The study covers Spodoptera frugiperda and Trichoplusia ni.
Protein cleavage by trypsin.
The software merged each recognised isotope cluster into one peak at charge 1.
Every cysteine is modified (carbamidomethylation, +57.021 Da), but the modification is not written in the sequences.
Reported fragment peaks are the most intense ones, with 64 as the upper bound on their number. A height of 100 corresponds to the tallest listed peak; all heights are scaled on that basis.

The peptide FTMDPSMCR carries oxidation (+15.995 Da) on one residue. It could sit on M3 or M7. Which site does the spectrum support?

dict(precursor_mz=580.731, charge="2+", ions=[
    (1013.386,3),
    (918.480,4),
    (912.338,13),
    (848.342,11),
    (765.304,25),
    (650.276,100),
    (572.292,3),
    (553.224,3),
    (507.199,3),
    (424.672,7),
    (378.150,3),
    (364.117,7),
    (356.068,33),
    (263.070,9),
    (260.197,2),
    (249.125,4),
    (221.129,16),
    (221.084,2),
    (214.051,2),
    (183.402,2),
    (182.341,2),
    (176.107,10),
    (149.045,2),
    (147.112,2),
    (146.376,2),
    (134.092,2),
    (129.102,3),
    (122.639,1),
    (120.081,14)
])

So it is M3: FTM(ox)DPSMCR. The evidence from y4 at 553.224, y5 at 650.276 and y6 at 765.304 fits M3 and not M7.

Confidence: secure, 99%
Matched peaks:
y4 553.224
y5 +P 650.276
y6 +D 765.304
y7 +M(ox) 912.338
y8 +T 1013.386
y8++ 507.199
b2 +FT 249.125
y7-CH4SO 848.342
b3-H2O 378.150
a2 221.129
int. M(ox)D 263.070
int. TM(ox)D 364.117
imm F 120.081